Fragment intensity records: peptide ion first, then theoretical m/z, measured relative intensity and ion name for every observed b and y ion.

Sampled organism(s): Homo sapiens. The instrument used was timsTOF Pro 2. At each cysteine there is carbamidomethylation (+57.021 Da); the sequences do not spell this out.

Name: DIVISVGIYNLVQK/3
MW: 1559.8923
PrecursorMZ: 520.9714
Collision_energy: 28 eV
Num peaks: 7
328.187 965 b3
487.324 411 y4
601.367 999 y5
764.430 588 y6
797.477 168 b8
877.514 630 y7
1120.636 613 y10

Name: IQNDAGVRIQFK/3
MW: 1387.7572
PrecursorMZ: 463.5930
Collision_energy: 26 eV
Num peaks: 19
356.193 185 b3
424.261 168 y7++
459.780 224 y8++
471.220 113 b4
517.293 168 y9++
535.324 113 y4
542.257 147 b5
548.299 167 b10++
574.315 527 y10++
599.278 93 b6
621.833 125 b11++
638.344 999 y11++
691.425 229 y5
790.493 57 y6
847.515 342 y7
854.448 189 b8
918.552 141 y8
1033.579 77 y9
1147.622 96 y10

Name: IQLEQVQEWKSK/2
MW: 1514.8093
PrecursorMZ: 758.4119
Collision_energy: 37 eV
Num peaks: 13
242.150 289 b2
355.234 433 b3
484.277 554 b4
548.319 999 y4
612.335 399 b5
677.362 659 y5
711.404 381 b6
805.420 421 y6
839.462 364 b7
904.489 381 y7
1032.547 312 y8
1161.590 237 y9
1274.674 525 y10

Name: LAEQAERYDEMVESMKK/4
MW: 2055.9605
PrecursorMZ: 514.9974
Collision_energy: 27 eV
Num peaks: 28
275.208 341 y2
311.665 237 y5++
314.171 190 b3
361.199 171 y6++
399.709 286 b7++
406.248 142 y3
426.720 254 y7++
442.230 231 b4
491.241 205 y8++
493.280 753 y4
513.267 118 b5
538.754 222 b9++
548.754 186 y9++
603.275 561 b10++
622.323 999 y5
708.336 267 y11++
721.391 707 y6
772.858 349 y12++
808.376 607 y13++
852.432 207 y7
872.406 590 y14++
936.927 218 y15++
961.474 95 b8
981.474 118 y8
1076.501 123 b9
1096.501 127 y9
1205.543 125 b10
1336.584 157 b11

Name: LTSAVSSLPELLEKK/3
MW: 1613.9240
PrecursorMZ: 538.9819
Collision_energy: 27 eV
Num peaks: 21
302.171 447 b3
404.250 281 y3
428.761 642 y7++
472.277 861 b5
517.334 385 y4
528.819 875 y9++
559.309 380 b6
572.335 728 y10++
621.869 371 y11++
630.419 319 y5
646.341 257 b7
657.387 585 y12++
700.903 633 y13++
734.917 314 b14++
751.427 490 y14++
759.461 304 y6
856.514 999 y7
969.598 181 y8
1056.630 219 y9
1143.662 561 y10
1242.730 238 y11

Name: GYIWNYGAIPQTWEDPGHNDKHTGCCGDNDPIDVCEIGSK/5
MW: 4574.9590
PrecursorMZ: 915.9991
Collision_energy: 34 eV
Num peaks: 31
221.092 216 b2
234.145 127 y2
291.166 229 y3
334.176 328 b3
347.165 280 y6++
396.700 223 y7++
404.250 123 y4
454.213 323 y8++
520.255 236 b4
533.293 182 y5
559.282 999 y10++
616.795 205 y11++
634.298 260 b5
673.816 166 y12++
693.324 324 y6
792.392 571 y7
797.362 341 b6
854.383 122 b7
907.419 861 y8
919.871 77 y16++
925.420 398 b8
948.382 219 y17++
1020.503 105 y9
1038.504 92 b9
1067.435 112 y19++
1117.556 146 y10
1158.011 153 b20++
1232.583 186 y11
1263.616 87 b11
1364.663 42 b12
1391.584 162 y25++

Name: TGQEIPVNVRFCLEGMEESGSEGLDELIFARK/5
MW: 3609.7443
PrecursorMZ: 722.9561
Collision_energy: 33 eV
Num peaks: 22
147.113 55 y1
261.163 621 y4++
416.178 822 b4
521.319 518 y4
529.262 505 b5
581.335 664 y10++
634.404 183 y5
645.856 627 y11++
717.883 286 y13++
725.383 347 b7
747.488 493 y6
761.399 664 y14++
822.414 439 b14++
825.920 999 y15++
839.426 695 b8
850.925 822 b15++
876.530 347 y7
890.442 566 y16++
980.966 548 b17++
991.557 457 y8
1045.488 244 b18++
1161.663 512 y10

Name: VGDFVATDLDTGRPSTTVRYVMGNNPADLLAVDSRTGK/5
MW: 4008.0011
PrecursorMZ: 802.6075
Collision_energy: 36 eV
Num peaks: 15
272.124 963 b3
274.661 442 y5++
419.193 565 b4
518.261 999 b5
530.311 927 y10++
548.315 521 y5
589.298 825 b6
663.342 695 y6
671.870 847 y13++
762.410 753 y7
833.448 970 y8
946.532 601 y9
1059.616 579 y10
1076.537 543 b20++
1331.684 449 y25++

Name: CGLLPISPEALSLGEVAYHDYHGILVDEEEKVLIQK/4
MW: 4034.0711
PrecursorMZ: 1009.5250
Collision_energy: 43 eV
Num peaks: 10
331.143 159 b3
444.228 609 b4
501.340 443 y4
541.280 827 b5
654.364 522 b6
741.396 999 b7
1004.514 999 b19++
1143.559 748 b21++
1238.645 370 b12
1351.729 490 b13

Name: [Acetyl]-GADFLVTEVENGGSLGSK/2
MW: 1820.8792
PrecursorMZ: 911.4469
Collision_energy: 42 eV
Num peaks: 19
234.145 610 y2
286.103 425 b3
433.172 931 b4
491.282 316 y5
546.256 999 b5
548.304 398 y6
605.325 411 y7
645.324 303 b6
719.368 719 y8
746.372 285 b7
848.411 230 y9
875.415 366 b8
947.479 434 y10
974.483 280 b9
1076.522 267 y11
1103.526 45 b10
1177.570 267 y12
1276.638 362 y13
1389.722 597 y14

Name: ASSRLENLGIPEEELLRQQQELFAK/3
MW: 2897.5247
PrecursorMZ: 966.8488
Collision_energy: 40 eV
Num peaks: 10
365.218 653 y3
402.210 582 b4
816.441 354 y13++
928.485 999 b9
1014.542 566 y17++
1018.542 511 b18++
1041.569 378 b10
1146.601 810 b20++
1249.168 440 y21++
1267.664 150 b12

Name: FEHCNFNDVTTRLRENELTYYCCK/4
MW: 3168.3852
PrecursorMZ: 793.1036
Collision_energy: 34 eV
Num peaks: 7
315.622 729 y4++
414.177 840 b3
467.174 404 y3
894.348 436 y6
1007.432 452 y7
1064.389 999 b8
1163.458 539 b9

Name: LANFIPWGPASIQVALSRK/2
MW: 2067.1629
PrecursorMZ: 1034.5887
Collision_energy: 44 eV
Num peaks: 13
299.171 694 b3
390.246 974 y3
446.240 863 b4
559.324 694 b5
673.436 669 y6
801.494 279 y7
842.456 754 b7
899.477 999 b8
1001.610 237 y9
1169.700 474 y11
1226.722 584 y12
1395.742 169 b13
1509.854 533 y14